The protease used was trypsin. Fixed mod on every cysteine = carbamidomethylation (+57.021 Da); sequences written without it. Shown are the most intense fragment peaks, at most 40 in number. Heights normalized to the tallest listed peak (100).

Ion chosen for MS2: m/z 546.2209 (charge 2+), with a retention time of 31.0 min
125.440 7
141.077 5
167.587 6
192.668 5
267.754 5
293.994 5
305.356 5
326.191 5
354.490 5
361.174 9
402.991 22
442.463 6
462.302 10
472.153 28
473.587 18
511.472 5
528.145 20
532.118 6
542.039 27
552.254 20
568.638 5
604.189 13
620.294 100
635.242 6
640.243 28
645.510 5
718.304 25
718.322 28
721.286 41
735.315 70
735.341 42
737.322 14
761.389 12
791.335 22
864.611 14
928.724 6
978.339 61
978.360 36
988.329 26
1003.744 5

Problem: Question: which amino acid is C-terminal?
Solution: Arginine, R.

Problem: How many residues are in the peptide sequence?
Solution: 7 residues.

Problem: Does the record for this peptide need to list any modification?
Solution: Yes - phosphorylation on Y2.

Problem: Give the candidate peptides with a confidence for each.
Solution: LY(+79.97)DCVWR (confidence 90%)

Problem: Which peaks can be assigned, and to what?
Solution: 620.294: y4, 735.315: y5, 978.360: y6, 472.153: b3, 718.304: y5-17